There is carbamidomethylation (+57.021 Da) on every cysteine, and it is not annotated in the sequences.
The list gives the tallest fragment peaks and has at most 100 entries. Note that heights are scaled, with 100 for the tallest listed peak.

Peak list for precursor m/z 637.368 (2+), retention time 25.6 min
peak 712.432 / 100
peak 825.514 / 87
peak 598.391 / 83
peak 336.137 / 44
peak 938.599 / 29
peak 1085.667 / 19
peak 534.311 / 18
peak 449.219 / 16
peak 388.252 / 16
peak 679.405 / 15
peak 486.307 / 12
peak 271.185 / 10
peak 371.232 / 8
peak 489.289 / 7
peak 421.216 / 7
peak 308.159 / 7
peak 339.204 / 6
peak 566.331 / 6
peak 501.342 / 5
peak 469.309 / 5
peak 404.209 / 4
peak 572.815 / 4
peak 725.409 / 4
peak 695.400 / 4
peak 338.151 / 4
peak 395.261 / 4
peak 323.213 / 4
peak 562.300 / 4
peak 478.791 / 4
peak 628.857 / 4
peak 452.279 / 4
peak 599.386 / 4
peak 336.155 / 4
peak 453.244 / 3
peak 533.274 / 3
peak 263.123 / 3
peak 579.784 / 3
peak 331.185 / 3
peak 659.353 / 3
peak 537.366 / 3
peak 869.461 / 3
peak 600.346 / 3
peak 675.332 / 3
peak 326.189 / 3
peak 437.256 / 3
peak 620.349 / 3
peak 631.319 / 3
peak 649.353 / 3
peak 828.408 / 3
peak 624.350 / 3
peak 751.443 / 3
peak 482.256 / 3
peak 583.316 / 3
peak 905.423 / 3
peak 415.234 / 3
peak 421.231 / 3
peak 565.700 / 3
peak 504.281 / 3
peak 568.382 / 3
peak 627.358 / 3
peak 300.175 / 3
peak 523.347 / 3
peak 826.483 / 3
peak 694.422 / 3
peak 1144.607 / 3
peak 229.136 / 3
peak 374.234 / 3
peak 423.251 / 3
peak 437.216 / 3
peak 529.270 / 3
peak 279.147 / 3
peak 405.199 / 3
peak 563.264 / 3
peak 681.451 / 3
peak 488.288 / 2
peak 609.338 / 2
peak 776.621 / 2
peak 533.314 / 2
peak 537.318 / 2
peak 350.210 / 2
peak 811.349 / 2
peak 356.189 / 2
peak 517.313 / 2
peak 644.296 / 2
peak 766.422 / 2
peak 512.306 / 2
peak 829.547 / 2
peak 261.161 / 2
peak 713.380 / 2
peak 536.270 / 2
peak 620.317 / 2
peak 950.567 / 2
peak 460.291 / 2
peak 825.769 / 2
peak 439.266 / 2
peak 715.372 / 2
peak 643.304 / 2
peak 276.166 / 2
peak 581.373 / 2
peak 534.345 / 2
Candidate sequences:
* GMFLLNPLQLK	secure
Modified residues: none
Elemental formula: C60H100N14O14S
Explained intensity: 63%
Bonds covered: 7 of 10
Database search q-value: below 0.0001
Taxon: Akkermansia muciniphila
Observed mass: 1272.721 Da
Residues whose order the peaks leave open: G1-M2, Q9-K11
Annotation: b3 = 336.14 | int. PLQ = 339.20 | y3-17 = 371.23 | y3 = 388.25 | b4 = 449.22 | int. NPLQ = 453.24 | int. FLLN = 488.29 | y4 = 501.34 | a5 = 534.31 | b5 = 562.30 | y5 = 598.39 | y10-17^2 = 600.35 | precursor-17^2 = 628.86 | y6-17 = 695.40 | y6 = 712.43 | y7 = 825.51 | b8-17 = 869.46 | y8 = 938.60 | y9 = 1085.67

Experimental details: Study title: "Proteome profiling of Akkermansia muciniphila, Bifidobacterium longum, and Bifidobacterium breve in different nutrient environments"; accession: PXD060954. Species sampled: Akkermansia muciniphila ATCC BAA-835. Experimental condition: strain: ATCC BAA-835; treatment: monoculture; medium: BHI base medium; material: cell pellet; time: 24 h. Protease for the digest: trypsin. For these measurements the instrument was timsTOF Pro.